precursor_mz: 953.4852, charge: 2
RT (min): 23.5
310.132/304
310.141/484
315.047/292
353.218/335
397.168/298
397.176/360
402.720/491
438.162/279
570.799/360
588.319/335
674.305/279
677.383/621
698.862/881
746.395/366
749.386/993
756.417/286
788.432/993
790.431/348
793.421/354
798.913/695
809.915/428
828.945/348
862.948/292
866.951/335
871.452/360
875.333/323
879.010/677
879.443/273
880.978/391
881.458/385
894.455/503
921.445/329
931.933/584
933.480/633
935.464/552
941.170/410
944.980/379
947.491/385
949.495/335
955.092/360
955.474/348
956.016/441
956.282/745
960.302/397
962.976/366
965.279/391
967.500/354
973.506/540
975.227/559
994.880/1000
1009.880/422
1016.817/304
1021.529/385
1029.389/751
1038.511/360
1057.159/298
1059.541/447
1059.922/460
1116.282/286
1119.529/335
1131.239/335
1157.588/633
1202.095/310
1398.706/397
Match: SSIRSGSLGQPSPAALSYQ, very likely, 90%
Mods: none
Elemental formula: C81H132N24O29
Mass error: -1.8 ppm
Explained intensity: 30%
Backbone bonds with an ion: 8 of 18
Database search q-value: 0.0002
Fragment assignments: y2 310.141, PAAL internal 353.218, y3 397.176, b6 588.319, b15 2+ 698.862, b16-H2O 2+ 746.395, y7 749.386, b8 788.432, b17 2+ 798.913, y16 2+ 809.915, b18-H2O 2+ 871.452, y9 933.480, precursor-NH3 2+ 944.980, b10 973.506, b12 1157.588

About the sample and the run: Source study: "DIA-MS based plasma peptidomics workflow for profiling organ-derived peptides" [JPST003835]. In terms of species, the sample is from Mus musculus. Conditions of this sample: material: kidney; extract: endogenous peptide extract. Digestion protocol: none (no protease). For these measurements the instrument was timsTOF HT.